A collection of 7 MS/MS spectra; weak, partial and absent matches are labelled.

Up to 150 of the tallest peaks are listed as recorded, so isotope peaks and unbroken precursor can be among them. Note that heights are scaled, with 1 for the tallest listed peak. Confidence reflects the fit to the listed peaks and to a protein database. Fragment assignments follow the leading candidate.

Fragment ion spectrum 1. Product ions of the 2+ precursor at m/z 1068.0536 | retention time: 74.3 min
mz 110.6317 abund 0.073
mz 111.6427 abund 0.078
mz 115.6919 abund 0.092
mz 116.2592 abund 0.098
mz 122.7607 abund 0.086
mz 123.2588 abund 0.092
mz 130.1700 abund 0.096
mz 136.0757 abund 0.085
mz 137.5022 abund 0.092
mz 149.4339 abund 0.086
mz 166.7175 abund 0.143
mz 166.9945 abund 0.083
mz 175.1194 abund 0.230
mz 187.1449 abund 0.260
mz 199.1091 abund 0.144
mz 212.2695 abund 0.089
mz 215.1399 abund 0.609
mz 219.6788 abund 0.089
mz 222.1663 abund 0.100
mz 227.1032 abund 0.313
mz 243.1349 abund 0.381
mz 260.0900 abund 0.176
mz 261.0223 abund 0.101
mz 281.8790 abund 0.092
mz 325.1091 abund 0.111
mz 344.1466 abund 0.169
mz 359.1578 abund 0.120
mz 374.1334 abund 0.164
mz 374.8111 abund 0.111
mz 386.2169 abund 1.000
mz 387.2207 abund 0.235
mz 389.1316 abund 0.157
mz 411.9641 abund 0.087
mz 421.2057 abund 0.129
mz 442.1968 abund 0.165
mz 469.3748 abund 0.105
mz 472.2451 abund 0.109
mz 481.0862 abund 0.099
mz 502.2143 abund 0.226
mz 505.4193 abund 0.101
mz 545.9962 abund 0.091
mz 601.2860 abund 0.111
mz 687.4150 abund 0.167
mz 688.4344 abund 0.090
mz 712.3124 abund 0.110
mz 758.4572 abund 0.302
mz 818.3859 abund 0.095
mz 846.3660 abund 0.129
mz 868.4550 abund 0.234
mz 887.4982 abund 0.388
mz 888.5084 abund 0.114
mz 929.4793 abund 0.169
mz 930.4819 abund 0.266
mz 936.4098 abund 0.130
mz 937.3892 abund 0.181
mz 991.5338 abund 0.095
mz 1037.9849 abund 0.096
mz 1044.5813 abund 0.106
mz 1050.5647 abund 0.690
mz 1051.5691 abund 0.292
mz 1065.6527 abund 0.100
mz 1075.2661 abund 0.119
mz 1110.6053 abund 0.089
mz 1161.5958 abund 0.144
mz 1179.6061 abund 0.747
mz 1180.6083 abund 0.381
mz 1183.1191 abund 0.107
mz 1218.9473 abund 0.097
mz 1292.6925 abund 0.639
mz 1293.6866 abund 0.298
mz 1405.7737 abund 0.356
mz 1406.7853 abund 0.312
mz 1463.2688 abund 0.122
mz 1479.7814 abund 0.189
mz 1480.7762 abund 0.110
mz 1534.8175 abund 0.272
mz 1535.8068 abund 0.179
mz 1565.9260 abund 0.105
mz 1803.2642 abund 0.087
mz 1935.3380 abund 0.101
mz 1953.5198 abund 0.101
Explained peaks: y1 175.1194 | y7 687.4150 | y8 758.4572 | y9 887.4982 | y10 1050.5647 | y11 1179.6061 | y12 1292.6925 | y13 1405.7737 | y14 1534.8175 | b2 243.1349 | b5 502.2143 | b6 601.2860 | y11-H2O 1161.5958 | b7-H2O 712.3124 | a2 215.1399 | int. GSD 260.0900 | int. DVQ[Deamidated] 344.1466 | int. GSDV 359.1578 | int. EGSD 389.1316 | imm(Y) 136.0757 | y9 isotope 888.5084 | y10 isotope 1051.5691 | y11 isotope 1180.6083 | y12 isotope 1293.6866 | y13 isotope 1406.7853
What it could be:
#1 LEGSDVQ[Deamidated]LLEYEASAAGLIR (confidence 99%)
Modifications: deamidation on Q7
Error: +6.2 ppm
Neutral mass: 2134.093 Da

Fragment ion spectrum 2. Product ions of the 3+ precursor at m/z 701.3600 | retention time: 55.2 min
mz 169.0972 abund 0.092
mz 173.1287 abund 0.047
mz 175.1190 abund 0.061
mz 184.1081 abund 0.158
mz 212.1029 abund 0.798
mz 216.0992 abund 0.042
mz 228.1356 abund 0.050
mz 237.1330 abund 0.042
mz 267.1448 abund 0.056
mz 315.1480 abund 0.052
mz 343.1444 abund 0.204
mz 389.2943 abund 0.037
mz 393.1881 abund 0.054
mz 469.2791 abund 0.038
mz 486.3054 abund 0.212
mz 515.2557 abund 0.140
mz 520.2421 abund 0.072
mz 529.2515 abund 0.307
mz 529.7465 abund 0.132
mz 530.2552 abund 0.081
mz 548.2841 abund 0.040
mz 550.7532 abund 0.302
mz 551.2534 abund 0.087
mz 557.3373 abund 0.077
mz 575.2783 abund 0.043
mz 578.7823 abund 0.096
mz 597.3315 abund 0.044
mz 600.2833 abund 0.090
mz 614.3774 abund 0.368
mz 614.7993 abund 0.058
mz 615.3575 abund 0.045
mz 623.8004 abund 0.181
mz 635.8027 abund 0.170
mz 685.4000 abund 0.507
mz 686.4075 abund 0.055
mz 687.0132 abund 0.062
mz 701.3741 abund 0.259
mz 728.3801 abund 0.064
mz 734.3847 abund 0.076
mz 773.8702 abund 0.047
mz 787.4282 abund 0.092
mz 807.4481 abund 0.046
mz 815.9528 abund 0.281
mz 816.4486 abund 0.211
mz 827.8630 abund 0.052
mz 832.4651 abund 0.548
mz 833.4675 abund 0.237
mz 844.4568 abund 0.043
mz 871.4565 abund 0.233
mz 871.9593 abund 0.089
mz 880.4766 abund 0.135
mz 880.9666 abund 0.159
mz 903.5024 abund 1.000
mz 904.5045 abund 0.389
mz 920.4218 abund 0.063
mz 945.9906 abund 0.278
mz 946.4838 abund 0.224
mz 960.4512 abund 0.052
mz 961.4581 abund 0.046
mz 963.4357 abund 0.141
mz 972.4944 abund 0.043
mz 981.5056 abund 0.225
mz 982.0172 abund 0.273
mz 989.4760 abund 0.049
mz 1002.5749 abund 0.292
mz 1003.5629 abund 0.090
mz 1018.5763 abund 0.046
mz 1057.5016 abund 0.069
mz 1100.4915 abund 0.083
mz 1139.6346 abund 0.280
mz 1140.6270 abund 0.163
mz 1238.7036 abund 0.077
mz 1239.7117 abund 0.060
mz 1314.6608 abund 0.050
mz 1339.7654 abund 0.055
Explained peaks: y1 175.1190 | y4 486.3054 | y5 557.3373 | y7 685.4000 | y8 832.4651 | y9 903.5024 | y10 1002.5749 | y11 1139.6346 | y12 1238.7036 | y13 1339.7654 | y15++ 787.4282 | y16++ 815.9528 | y17++ 880.4766 | y18++ 945.9906 | y19++ 981.5056 | b2 212.1029 | b3 343.1444 | b9 963.4357 | b10 1100.4915 | b10++ 550.7532 | b11++ 600.2833 | b12++ 635.8027 | y4-NH3 469.2791 | y6-NH3 597.3315 | y16-NH3++ 807.4481 | y17-H2O++ 871.4565 | y19-H2O++ 972.4944 | a2 184.1081 | a3 315.1480 | int. AP 169.0972 | int. VH 237.1330 | int. GPHT 393.1881 | b10++ isotope 551.2534 | y7 isotope 686.4075 | y16++ isotope 816.4486 | y8 isotope 833.4675 | y17-H2O++ isotope 871.9593 | y9 isotope 904.5045 | y18++ isotope 946.4838 | y12 isotope 1239.7117
What it could be:
#1 [Carbamyl]-PAMEGPHTVHVAFAGAPITR (confidence 99%)
Modifications: carbamylation on the N-terminus
Error: +2.6 ppm
Neutral mass: 2101.058 Da

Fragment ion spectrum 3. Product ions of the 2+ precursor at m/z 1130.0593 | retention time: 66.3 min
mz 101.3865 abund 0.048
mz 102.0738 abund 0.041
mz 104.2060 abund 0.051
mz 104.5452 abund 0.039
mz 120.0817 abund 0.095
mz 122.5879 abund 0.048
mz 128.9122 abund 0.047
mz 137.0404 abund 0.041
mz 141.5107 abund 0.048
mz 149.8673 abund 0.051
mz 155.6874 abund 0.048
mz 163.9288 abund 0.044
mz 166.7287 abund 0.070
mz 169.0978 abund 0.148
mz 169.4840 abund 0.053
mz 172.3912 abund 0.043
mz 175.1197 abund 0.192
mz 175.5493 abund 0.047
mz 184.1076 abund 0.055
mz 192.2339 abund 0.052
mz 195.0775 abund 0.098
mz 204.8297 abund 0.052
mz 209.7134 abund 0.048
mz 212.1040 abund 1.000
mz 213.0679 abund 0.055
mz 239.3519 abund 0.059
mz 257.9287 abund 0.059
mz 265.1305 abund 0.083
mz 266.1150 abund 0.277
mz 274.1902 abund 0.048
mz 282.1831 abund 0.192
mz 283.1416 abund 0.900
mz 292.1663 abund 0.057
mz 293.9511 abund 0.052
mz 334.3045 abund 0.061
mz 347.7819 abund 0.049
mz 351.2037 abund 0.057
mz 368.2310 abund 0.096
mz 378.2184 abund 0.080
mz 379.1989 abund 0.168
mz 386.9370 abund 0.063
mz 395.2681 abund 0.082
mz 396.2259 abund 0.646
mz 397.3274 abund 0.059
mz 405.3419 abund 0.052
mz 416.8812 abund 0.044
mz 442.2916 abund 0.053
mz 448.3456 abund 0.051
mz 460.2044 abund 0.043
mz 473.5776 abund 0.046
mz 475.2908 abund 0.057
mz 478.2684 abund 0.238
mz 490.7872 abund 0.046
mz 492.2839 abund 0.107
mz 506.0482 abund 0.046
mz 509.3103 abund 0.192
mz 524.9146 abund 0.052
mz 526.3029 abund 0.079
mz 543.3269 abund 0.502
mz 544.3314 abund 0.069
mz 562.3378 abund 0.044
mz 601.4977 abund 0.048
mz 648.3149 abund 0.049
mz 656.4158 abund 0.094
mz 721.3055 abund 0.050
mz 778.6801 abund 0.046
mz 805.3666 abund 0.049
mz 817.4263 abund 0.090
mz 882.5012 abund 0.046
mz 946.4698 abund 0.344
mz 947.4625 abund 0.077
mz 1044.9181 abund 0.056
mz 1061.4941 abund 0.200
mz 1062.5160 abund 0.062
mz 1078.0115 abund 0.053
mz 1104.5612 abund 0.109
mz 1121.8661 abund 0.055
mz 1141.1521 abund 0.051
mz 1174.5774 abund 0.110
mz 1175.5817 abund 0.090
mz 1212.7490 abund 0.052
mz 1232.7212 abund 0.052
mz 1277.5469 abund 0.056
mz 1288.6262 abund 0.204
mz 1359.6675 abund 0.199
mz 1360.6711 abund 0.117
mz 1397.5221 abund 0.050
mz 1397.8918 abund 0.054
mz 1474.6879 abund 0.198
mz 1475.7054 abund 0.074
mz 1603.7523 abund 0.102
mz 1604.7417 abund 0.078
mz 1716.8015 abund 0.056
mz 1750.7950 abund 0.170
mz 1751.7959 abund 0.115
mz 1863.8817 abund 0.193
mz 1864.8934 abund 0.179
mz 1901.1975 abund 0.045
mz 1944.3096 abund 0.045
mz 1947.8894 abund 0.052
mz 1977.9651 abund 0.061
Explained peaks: y1 175.1197 | y2 274.1902 | y5 543.3269 | y6 656.4158 | y11 1288.6262 | y12 1359.6675 | y13 1474.6879 | y14 1603.7523 | y15 1750.7950 | y16 1863.8817 | b2 212.1040 | b3 283.1416 | b4 396.2259 | b5 509.3103 | b15 1716.8015 | y5-NH3 526.3029 | b2-NH3 195.0775 | b3-H2O 265.1305 | b3-NH3 266.1150 | b4-H2O 378.2184 | b4-NH3 379.1989 | b5-NH3 492.2839 | a2 184.1076 | a4 368.2310 | int. PA 169.0978 | int. PAI 282.1831 | int. PAII 395.2681 | imm(F) 120.0817 | y5 isotope 544.3314 | y12 isotope 1360.6711 | y15 isotope 1751.7959 | y16 isotope 1864.8934
What it could be:
#1 NPAIIFEDAN[Deamidated]LDEC[Carbamidomethyl]IPATVR (confidence 99%)
Modifications: deamidation on N10 and carbamidomethylation on C14
Error: +6.7 ppm
Neutral mass: 2258.104 Da

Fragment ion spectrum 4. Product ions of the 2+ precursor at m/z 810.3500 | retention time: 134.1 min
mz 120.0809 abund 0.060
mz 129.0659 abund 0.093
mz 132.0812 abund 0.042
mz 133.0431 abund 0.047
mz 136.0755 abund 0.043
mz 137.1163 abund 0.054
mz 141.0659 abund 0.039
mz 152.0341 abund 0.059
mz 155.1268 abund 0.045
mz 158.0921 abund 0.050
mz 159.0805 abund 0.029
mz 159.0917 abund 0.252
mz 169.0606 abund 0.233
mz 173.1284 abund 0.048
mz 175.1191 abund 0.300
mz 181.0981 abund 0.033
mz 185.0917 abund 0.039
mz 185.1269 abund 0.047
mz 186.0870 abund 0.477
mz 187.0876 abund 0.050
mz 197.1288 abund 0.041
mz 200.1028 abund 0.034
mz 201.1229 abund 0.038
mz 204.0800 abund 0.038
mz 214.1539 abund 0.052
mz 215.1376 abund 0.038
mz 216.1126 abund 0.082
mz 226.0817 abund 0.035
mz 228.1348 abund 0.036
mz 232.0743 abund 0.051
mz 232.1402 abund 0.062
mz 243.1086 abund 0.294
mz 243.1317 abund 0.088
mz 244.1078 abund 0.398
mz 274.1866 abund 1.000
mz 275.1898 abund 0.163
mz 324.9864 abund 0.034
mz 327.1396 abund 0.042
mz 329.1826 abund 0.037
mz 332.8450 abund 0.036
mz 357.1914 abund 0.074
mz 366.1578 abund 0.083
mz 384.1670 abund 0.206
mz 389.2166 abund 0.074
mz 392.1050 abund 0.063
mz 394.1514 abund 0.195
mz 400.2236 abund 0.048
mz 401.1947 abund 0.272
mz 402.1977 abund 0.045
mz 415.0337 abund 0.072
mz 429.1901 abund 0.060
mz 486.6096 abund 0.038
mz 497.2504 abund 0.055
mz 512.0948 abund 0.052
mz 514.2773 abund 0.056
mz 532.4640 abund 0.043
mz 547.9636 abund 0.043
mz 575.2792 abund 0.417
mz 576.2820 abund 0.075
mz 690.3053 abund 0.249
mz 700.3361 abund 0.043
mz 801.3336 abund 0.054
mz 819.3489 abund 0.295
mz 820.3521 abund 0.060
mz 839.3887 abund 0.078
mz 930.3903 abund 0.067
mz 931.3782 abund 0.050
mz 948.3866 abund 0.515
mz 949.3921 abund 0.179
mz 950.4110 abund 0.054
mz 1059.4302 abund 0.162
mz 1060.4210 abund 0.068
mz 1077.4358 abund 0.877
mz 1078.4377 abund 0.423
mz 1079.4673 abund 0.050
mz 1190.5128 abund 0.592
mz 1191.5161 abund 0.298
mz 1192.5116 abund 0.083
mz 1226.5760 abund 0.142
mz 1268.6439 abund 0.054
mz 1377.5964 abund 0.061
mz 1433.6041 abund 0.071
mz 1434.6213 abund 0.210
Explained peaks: y1 175.1191 | y2 274.1866 | y3 389.2166 | y5 575.2792 | y6 690.3053 | y7 819.3489 | y8 948.3866 | y9 1077.4358 | y10 1190.5128 | y12 1433.6041 | b2 186.0870 | b3 243.1086 | b4 429.1901 | y8-H2O 930.3903 | y8-NH3 931.3782 | y9-H2O 1059.4302 | b2-NH3 169.0606 | b3-NH3 226.0817 | a2 158.0921 | a4 401.1947 | parent-NH3++ 801.3336 | int. LE-CO 215.1376 | int. GW-CO 216.1126 | int. LE 243.1317 | int. GW 244.1078 | int. GWL 357.1914 | imm(W) 159.0917 | y2 isotope 275.1898 | a4 isotope 402.1977 | y5 isotope 576.2820 | y7 isotope 820.3521 | y8 isotope 949.3921 | y9 isotope 1078.4377 | y10 isotope 1191.5161 | y10 2nd isotope 1192.5116
What it could be:
#1 GQGWLEEEDGEDVR with an M+1 precursor (confidence 90%)
Modifications: none
Neutral mass: 1618.685 Da (M+1 peak)

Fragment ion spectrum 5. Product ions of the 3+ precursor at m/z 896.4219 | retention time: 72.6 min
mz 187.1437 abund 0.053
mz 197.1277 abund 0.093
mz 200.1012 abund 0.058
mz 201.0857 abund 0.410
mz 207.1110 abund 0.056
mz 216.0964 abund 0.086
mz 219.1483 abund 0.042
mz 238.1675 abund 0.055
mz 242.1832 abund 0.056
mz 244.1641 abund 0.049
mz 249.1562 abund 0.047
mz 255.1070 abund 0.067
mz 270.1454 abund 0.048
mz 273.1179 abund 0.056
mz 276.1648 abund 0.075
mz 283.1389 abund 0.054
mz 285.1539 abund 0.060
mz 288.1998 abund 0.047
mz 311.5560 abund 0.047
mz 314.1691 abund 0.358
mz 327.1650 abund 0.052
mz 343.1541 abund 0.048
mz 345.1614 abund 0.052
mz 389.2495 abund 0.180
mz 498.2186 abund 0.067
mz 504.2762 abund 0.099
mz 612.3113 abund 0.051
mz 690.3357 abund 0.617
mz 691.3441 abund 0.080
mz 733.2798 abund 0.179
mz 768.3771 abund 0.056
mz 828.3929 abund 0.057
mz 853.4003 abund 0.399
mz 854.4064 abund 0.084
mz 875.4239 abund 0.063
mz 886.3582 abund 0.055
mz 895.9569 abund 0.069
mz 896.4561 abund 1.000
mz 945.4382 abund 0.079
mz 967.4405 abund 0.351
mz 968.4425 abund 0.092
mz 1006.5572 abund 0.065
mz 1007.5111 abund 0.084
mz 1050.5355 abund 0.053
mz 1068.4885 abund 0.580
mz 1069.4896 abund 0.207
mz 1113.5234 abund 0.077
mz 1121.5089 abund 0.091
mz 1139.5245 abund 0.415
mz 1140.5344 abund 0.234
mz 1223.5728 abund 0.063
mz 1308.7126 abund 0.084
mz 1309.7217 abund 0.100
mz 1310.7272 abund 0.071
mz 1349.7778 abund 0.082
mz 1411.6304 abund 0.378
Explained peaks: y2 276.1648 | y3 389.2495 | y4 504.2762 | y6 690.3357 | y7 853.4003 | y8 967.4405 | y9 1068.4885 | y10 1139.5245 | y13 1411.6304 | b2 201.0857 | b3 314.1691 | y10-H2O 1121.5089 | int. QA 200.1012 | int. SQ 216.0964 | int. GSQ-H2O 255.1070 | int. GSQ 273.1179 | int. LGN 285.1539 | y6 isotope 691.3441 | y7 isotope 854.4064 | y8 isotope 968.4425 | y9 isotope 1069.4896 | y10 isotope 1140.5344
What it could be:
#1 AEILGNWNMFVGSQATNYGEDLTR with an M+1 precursor (confidence 75%)
#2 AEILGNWN[Deamidated]MFVGSQATNYGEDLTR (confidence 5%)
#3 AEILGN[Deamidated]WNMFVGSQATNYGEDLTR (confidence 5%)
Neutral mass: 2686.244 Da (M+1 peak)

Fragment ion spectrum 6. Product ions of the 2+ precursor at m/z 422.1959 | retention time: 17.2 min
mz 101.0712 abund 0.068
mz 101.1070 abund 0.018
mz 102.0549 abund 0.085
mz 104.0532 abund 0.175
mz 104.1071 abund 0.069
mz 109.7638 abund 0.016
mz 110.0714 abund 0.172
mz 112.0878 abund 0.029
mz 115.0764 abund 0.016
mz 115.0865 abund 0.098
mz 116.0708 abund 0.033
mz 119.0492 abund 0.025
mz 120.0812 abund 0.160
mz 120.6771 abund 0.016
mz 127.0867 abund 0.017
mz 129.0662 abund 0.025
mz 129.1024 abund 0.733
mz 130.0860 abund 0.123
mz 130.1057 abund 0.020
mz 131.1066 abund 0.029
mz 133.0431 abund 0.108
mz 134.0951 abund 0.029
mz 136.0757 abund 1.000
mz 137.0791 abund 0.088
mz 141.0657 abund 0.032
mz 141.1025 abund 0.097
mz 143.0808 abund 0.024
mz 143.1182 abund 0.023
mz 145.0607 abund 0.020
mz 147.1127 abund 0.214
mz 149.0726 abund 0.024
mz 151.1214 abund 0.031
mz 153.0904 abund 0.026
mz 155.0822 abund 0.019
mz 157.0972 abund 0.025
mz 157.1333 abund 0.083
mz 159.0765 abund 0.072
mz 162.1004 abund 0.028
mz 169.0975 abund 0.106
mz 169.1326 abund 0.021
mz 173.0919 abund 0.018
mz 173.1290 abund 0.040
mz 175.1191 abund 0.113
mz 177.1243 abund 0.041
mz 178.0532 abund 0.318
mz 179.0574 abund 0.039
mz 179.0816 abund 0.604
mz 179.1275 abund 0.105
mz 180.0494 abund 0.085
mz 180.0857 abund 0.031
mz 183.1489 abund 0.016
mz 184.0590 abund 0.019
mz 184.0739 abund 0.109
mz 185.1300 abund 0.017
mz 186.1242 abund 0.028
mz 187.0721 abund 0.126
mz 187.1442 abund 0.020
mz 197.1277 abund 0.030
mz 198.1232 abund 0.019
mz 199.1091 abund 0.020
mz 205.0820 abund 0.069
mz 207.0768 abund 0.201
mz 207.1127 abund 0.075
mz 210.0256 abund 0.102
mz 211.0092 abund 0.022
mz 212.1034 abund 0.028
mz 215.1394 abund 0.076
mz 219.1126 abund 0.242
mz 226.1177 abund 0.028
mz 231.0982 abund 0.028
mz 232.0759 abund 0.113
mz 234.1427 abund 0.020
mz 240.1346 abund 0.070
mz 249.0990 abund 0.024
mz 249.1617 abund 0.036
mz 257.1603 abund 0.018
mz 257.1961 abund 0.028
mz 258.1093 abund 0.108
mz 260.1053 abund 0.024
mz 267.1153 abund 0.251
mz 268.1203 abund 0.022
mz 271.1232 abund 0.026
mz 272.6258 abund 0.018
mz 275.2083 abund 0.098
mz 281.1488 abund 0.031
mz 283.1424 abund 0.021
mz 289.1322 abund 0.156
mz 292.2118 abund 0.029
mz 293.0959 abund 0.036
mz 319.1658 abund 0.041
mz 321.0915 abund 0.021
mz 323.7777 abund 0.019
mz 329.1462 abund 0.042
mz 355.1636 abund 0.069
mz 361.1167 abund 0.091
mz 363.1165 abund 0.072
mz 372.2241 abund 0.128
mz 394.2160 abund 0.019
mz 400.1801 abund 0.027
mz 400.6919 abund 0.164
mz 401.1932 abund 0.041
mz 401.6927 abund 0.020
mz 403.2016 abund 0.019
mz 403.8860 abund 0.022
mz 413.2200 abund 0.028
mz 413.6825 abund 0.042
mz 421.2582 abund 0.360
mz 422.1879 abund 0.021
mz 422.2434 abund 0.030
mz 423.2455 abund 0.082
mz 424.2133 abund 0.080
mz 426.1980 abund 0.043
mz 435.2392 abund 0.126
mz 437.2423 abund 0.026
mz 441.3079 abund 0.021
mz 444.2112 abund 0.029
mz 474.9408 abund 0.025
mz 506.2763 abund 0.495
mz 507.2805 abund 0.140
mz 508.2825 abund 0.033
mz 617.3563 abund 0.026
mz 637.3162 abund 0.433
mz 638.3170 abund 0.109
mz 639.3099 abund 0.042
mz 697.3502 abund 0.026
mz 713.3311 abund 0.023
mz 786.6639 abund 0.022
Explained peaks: y1 147.1127 | y2 275.2083 | y3 435.2392 | y4 506.2763 | y5 637.3162 | y5++ 319.1658 | b1 207.0768 | y1-H2O 129.1024 | y1-NH3 130.0860 | y2-H2O 257.1961 | a1 179.0816 | parent-NH3++ 413.6825 | int. MAC[Carbamidomethyl] 363.1165 | imm(K) 101.1070 | imm(M) 104.0532 | imm(C(cam)) 133.0431 | imm(Y) 136.0757 | y1-H2O isotope 130.1057 | imm(Y) isotope 137.0791 | a1 isotope 180.0857 | y4 isotope 507.2805 | y4 2nd isotope 508.2825 | y5 isotope 638.3170
What it could be:
#1 [Carbamyl]-YMAC[Carbamidomethyl]KK (confidence 98%)
Modifications: carbamylation on the N-terminus and carbamidomethylation on C4
Error: -0.8 ppm
Neutral mass: 842.377 Da

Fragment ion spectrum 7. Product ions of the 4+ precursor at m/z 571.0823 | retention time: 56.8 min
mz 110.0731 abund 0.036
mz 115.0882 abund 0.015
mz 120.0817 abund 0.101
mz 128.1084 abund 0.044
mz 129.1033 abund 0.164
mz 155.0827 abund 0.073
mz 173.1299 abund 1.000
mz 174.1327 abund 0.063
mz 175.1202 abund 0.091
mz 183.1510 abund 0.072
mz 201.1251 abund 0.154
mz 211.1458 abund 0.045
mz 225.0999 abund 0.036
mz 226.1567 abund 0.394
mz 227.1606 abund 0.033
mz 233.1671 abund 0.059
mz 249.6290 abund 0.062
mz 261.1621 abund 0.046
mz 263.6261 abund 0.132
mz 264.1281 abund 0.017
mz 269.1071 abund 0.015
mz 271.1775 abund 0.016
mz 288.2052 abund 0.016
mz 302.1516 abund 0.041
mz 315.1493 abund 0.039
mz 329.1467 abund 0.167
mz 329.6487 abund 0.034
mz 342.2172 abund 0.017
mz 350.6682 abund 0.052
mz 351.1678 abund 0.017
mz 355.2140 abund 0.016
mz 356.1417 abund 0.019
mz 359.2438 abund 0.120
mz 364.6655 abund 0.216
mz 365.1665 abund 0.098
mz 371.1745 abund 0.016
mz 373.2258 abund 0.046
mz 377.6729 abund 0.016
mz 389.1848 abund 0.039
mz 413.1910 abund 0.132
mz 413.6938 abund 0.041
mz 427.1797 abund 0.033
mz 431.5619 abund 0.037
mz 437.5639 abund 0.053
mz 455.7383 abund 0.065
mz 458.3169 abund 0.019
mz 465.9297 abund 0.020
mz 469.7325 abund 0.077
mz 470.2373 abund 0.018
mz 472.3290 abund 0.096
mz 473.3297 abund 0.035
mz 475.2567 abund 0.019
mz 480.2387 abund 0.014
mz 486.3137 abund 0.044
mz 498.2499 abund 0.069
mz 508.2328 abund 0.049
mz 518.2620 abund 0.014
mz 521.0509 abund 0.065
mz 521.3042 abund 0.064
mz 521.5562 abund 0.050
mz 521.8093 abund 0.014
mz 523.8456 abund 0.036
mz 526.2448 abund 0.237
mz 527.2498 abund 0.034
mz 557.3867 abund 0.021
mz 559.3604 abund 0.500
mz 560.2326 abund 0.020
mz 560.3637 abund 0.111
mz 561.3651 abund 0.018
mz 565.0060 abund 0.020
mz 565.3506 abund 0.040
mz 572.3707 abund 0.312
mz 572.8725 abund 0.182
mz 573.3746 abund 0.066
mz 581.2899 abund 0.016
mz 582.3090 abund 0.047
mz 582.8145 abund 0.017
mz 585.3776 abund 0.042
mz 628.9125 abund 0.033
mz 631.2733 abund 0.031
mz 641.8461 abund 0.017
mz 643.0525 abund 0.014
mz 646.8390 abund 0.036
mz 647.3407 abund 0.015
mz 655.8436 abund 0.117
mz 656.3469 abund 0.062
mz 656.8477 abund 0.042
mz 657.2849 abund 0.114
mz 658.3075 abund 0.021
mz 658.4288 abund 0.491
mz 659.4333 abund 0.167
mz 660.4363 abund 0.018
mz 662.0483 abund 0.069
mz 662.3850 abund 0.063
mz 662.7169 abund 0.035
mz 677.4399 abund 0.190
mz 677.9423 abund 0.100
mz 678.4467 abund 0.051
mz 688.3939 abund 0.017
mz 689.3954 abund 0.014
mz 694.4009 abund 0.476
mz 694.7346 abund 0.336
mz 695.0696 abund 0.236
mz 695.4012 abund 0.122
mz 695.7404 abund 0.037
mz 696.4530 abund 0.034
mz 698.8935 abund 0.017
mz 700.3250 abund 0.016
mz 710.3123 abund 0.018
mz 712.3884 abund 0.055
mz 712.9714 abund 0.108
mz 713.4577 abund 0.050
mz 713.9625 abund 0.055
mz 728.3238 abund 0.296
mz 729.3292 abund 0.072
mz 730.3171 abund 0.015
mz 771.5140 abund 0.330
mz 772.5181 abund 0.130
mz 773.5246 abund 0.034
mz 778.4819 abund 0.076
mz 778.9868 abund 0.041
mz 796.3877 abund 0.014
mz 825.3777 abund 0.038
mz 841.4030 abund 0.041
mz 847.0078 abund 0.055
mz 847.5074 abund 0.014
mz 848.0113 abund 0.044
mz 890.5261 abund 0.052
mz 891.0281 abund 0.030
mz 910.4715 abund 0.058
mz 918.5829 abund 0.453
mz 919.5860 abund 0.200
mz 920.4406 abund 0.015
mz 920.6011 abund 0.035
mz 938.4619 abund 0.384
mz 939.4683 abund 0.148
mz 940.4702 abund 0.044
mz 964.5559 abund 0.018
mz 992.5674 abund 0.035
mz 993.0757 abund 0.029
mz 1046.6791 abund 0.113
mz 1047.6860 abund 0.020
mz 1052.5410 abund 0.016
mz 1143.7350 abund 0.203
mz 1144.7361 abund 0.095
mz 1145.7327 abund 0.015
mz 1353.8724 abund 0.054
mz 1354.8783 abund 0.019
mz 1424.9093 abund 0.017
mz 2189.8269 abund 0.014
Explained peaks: y1 175.1202 | y2 288.2052 | y3 359.2438 | y4 472.3290 | y5 559.3604 | y6 658.4288 | y7 771.5140 | y8 918.5829 | y9 1046.6791 | y9++ 523.8456 | y10 1143.7350 | y11++ 628.9125 | y12 1353.8724 | y12++ 677.4399 | y13 1424.9093 | y14++ 778.4819 | y15++ 847.0078 | y15+++ 565.0060 | y16++ 890.5261 | y18++ 992.5674 | y18+++ 662.0483 | y19+++ 694.4009 | y19++++ 521.0509 | b2 201.1251 | y2-NH3 271.1775 | y3-NH3 342.2172 | a2 173.1299 | int. PG 155.0827 | int. LP-CO 183.1510 | int. LP 211.1458 | int. SH 225.0999 | int. PK 226.1567 | int. FL-CO 233.1671 | int. FL 261.1621 | int. HM 269.1071 | int. PGF 302.1516 | int. SHM 356.1417 | int. PKF 373.2258 | int. PGFS 389.1848 | int. SHMA 427.1797 | int. LPKF 486.3137 | int. PGFSH 526.2448 | int. PKFLV 585.3776 | int. PGFSHM 657.2849 | int. PLPKFL 696.4530 | imm(H) 110.0731 | imm(F) 120.0817 | a2 isotope 174.1327 | int. PK isotope 227.1606 | y4 isotope 473.3297 | y19++++ isotope 521.3042 | y19++++ 2nd isotope 521.5562 | y19++++ 3rd isotope 521.8093 | int. PGFSH isotope 527.2498 | y5 isotope 560.3637 | y5 2nd isotope 561.3651 | y6 isotope 659.4333 | y6 2nd isotope 660.4363 | y18+++ isotope 662.3850 | y18+++ 2nd isotope 662.7169 | y12++ isotope 677.9423 | y12++ 2nd isotope 678.4467 | y19+++ isotope 694.7346 | y19+++ 2nd isotope 695.0696 | y19+++ 3rd isotope 695.4012 | y7 isotope 772.5181 | y7 2nd isotope 773.5246 | y14++ isotope 778.9868 | y15++ isotope 847.5074 | y16++ isotope 891.0281 | y8 isotope 919.5860 | y18++ isotope 993.0757 | y9 isotope 1047.6860 | y10 isotope 1144.7361 | y10 2nd isotope 1145.7327 | y12 isotope 1354.8783
What it could be:
#1 SLPGFSHMAPLPKFLVSLALR (confidence 99%)
Modifications: none
Error: +8.1 ppm
Neutral mass: 2280.300 Da

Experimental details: Organism of origin: Homo sapiens. Cleavage enzyme: trypsin. Fragmentation = HCD.